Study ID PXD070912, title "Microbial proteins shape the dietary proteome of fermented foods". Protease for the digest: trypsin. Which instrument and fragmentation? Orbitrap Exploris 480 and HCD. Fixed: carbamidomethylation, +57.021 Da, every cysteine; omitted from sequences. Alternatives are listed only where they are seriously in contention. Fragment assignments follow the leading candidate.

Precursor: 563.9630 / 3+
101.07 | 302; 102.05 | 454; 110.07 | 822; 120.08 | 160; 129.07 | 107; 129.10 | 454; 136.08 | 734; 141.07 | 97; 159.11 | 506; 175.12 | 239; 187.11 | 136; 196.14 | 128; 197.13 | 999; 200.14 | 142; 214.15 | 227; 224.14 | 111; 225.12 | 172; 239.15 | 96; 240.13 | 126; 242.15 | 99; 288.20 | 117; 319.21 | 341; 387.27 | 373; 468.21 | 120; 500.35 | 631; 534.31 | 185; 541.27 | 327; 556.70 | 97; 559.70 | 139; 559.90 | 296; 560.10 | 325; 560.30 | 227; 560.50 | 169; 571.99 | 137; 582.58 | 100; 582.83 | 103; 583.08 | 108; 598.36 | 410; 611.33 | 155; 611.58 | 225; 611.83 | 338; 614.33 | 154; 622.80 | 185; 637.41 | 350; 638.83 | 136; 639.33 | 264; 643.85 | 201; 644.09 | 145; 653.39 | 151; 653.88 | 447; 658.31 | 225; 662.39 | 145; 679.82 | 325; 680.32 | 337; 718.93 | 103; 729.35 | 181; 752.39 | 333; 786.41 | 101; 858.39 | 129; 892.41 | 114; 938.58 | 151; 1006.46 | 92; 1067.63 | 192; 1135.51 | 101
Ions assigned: [(175.12, "y1"), (658.31, "y6"), (786.41, "y7"), (638.83, "y11++"), (752.39, "y13++"), (187.11, "b2"), (159.11, "a2"), (102.05, "immonium E"), (120.08, "immonium F")]
Possible peptides:
1. SVNITEFLKPAEGER, probability 0.90
Formula: C74H120N20O25 | Calculated mass: 1688.8733 Da | Intensity explained: 15% | Cleavages seen: 5 of 14 | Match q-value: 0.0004 | Order not fixed by the main ion series: S1-V2, N3-I4, T5-L8, P10-E14
Likely co-fragmented peptide: QLEDGRTLADYNIQKESTLHLVLR (5+), giving b2 242.15, y2 288.20, y3 387.27, y4 500.35, y5 637.41, y8 938.58